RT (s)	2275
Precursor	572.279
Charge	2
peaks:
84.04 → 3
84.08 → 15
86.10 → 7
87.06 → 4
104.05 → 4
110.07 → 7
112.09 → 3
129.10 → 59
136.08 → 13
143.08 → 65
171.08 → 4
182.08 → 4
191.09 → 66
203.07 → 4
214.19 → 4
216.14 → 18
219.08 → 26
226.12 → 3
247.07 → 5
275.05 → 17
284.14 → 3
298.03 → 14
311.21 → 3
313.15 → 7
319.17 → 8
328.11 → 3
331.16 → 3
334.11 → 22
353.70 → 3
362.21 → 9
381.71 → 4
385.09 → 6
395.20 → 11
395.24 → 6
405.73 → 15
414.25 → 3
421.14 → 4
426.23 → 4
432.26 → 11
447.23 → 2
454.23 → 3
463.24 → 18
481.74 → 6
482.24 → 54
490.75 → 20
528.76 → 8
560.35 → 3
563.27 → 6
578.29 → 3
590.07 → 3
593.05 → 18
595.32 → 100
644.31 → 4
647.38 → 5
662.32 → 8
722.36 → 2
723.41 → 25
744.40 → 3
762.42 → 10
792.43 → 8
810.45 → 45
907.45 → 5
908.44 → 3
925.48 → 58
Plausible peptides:
1. SMDSKLSGRY (prob. 0.99)
Modified residues: none
Formula: C47H78N14O17S
Theoretical neutral mass: 1142.5390 Da
Intensity explained: 65%
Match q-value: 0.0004
Protein's organism: Homo sapiens
Labelled peaks:
- Imm-K-NH3, 84.08
- Imm-L/I, 86.10
- Imm-M, 104.05
- Imm-R-NH3, 112.09
- Imm-Y, 136.08
- y1, 182.08
- a2, 191.09
- int. DS, 203.07
- int. SK, 216.14
- b2, 219.08
- int. MD, 247.07
- int. DSK-H2O, 313.15
- int. DSK, 331.16
- b3, 334.11
- y6-NH3 2+, 353.70
- y6 2+, 362.21
- y3, 395.20
- y7 2+, 405.73
- int. LSGR, 414.25
- b4, 421.14
- y8 2+, 463.24
- b9 2+, 481.74
- y4, 482.24
- y9 2+, 528.76
- y5-NH3, 578.29
- y5, 595.32
- b6-H2O, 644.31
- b6, 662.32
- y6, 723.41
- y7-H2O, 792.43
- y7, 810.45
- y8, 925.48

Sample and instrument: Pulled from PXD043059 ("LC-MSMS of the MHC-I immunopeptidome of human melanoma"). Species of origin: Homo sapiens. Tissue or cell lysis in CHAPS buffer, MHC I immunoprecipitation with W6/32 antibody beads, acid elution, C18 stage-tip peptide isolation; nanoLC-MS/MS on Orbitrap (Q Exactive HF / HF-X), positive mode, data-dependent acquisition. Experimental condition: extract: MHC class I immunoprecipitated peptides. The experiment did not involve protease digestion of the sample.